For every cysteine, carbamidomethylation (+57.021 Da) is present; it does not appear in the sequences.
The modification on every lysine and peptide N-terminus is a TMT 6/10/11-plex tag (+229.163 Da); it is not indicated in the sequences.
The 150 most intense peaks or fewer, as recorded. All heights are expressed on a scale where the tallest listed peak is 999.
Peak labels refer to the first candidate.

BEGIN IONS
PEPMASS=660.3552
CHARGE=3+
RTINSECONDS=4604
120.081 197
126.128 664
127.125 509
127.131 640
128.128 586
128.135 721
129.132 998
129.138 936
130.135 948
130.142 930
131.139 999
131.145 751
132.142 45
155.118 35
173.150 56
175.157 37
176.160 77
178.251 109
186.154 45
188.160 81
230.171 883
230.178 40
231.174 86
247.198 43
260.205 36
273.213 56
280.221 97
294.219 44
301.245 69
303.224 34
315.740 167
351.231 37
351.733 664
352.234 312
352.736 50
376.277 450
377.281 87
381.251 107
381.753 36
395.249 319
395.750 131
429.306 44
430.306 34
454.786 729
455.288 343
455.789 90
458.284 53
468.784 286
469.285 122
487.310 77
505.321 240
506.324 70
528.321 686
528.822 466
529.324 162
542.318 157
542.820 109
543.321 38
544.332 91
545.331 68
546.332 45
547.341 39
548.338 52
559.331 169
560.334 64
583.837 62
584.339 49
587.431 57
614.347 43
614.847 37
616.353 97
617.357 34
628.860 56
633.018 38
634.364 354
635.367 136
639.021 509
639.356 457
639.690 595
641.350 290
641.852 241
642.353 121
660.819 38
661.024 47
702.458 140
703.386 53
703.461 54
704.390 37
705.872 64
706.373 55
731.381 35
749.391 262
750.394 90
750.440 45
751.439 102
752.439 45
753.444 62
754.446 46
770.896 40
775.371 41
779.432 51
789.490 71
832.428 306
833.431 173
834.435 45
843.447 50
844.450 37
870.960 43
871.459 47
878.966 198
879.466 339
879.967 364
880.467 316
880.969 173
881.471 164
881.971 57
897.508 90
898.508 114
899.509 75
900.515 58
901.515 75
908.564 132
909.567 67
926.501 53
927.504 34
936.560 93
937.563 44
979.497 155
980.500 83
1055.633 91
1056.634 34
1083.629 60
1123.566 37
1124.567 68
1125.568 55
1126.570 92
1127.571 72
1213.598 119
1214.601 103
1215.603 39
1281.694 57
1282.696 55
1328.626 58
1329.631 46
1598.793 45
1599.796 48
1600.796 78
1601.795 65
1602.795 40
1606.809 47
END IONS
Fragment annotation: y(1) at 376.277, y(2) at 505.321, y(3) at 634.364, y(4) at 749.391, b(1) at 587.431, b(1)++ at 294.219, b(2) at 702.458, b(2)++ at 351.733, b(3) at 789.490, b(3)++ at 395.249, b(4) at 936.560, b(4)++ at 468.784, b(5) at 1083.629, b(5)++ at 542.318, y(2)-H2O at 487.310, y(3)-H2O at 616.353, y(4)-H2O at 731.381, y(5)-CH4SO at 832.428, y(6)-CH4SO at 979.497, y(7)-CH4SO at 1126.570, y(8)-CH4SO at 1213.598, y(9)-CH4SO at 1328.626, b(7)-CH4SO at 1281.694, a(4) at 908.564, a(5) at 1055.633, precursor-CH4SO+++ at 639.021, Imm-F at 120.081, whole tag at 230.171, reporter at 126.128, reporter at 127.125, reporter at 127.131, reporter at 128.128, reporter at 128.135, reporter at 129.132, reporter at 129.138, reporter at 130.135, reporter at 130.142, reporter at 131.139, reporter at 131.145, reporter M+1 at 132.142, whole tag M+1 at 231.174, b(2)++ M+1 at 352.234, b(2)++ M+2 at 352.736, y(1) M+1 at 377.281, b(3)++ M+1 at 395.750, b(4)++ M+1 at 469.285, y(2) M+1 at 506.324, b(5)++ M+1 at 542.820, b(5)++ M+2 at 543.321, y(3)-H2O M+1 at 617.357, y(3) M+1 at 635.367, precursor-CH4SO+++ M+1 at 639.356, precursor-CH4SO+++ M+2 at 639.690, b(2) M+1 at 703.461, y(4) M+1 at 750.394, y(5)-CH4SO M+1 at 833.431, y(5)-CH4SO M+2 at 834.435, a(4) M+1 at 909.567, b(4) M+1 at 937.563, y(6)-CH4SO M+1 at 980.500, a(5) M+1 at 1056.634, y(7)-CH4SO M+1 at 1127.571, y(8)-CH4SO M+1 at 1214.601, y(8)-CH4SO M+2 at 1215.603, b(7)-CH4SO M+1 at 1282.696, y(9)-CH4SO M+1 at 1329.631
Rank 1: KDSFFM[Oxidation]DEEK
Conf.: 0.99
PTMs: oxidation on M6 | Precursor mass error: +5.6 ppm | Explained intensity: 67% | Backbone bonds with an ion: 9 of 9 | Protein match: DegT/DnrJ/EryC1/StrS aminotransferase (Dhaf_1037, B8FZM3) | Protein positions: 105-114 | Taxon: Desulfitobacterium hafniense | Stretches of unproven order: none

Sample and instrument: The sample derives from Desulfitobacterium hafniense DCB-2. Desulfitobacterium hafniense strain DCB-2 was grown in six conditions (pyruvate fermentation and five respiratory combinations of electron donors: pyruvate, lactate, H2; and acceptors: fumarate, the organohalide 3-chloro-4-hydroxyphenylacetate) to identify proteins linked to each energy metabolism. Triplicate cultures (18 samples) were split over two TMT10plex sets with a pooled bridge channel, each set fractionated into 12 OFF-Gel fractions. Digestion enzyme: trypsin. Fragment spectra were generated by HCD and measured on Orbitrap Fusion Lumos.